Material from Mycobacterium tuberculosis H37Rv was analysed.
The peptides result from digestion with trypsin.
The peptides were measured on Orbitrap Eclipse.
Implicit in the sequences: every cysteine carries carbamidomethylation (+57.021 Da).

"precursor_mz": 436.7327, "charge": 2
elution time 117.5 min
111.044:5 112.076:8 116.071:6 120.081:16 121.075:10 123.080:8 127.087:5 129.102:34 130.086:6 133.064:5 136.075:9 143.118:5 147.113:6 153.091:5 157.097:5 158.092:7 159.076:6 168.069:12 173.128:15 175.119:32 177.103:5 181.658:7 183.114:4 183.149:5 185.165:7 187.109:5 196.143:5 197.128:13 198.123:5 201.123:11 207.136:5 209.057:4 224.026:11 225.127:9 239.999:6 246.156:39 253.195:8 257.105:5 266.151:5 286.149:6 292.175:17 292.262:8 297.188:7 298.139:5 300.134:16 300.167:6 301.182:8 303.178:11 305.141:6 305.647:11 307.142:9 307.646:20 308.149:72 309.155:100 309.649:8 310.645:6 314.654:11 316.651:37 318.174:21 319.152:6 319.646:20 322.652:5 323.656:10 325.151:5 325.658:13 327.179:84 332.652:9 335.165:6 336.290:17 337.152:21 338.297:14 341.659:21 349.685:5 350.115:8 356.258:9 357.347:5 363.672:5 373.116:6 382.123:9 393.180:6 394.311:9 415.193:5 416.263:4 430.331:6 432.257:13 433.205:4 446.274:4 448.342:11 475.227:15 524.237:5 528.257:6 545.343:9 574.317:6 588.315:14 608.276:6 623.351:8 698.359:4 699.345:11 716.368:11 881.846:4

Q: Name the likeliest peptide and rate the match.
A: {"GVQLNDAR": 0.98}

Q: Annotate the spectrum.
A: a2 (129.102); b2 (157.097); y1-NH3 (158.092); y1 (175.119); y2 (246.156); y5-NH3²⁺ (286.149); y6-H2O²⁺ (349.685); y4 (475.227); y5 (588.315); y6-NH3 (699.345); y6 (716.368)

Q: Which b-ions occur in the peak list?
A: b2.